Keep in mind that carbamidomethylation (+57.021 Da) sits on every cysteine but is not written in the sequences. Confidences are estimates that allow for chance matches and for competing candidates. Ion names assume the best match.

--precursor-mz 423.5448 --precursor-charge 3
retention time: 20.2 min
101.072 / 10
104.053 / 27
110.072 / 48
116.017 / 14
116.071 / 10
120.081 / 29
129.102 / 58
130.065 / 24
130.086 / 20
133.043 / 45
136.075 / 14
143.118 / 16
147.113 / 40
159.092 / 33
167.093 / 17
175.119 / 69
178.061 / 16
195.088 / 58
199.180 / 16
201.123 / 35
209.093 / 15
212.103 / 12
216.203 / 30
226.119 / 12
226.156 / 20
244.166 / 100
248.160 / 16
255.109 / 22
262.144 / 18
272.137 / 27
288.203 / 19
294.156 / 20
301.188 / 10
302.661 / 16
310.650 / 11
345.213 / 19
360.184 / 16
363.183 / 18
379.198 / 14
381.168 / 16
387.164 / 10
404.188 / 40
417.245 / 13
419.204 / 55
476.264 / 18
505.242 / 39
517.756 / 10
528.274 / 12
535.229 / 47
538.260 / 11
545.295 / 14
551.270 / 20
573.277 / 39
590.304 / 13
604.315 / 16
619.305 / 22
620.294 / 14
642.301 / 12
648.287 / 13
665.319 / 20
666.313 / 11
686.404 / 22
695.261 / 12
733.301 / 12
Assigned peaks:
- 244.166: y2
- 129.102: a2
- 110.072: imm(H)
- 133.043: imm(C(cam))
- 147.113: y1
- 505.242: y4
- 159.092: imm(W)
- 551.270: b5
- 294.156: b3
- 226.156: y2-H2O
- 130.086: y1-NH3
- 665.319: b6
- 345.213: y3
- 604.315: y5
- 381.168: internal GHW
- 302.661: y5²⁺
- 648.287: b6-NH3
Ranked matches:
  VGHWANVCTPK, 0.99
Calculated monoisotopic mass: 1267.6132 Da; Precursor mass error: -0.5 ppm; Backbone bonds with an ion: 7 of 10; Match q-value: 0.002; Specificity: one end was not made by the enzyme; Stretches of unproven order: V1-H3, W4-A5

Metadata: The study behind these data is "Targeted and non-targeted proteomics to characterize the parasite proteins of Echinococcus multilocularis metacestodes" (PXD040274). The sample was taken from Echinococcus multilocularis. Conditions of this sample: material: metacestode vesicle tissue; method: nanoLC C18, Q Exactive, data-dependent label-free. Proteolytic enzyme: trypsin. For these spectra the fragmentation method was HCD.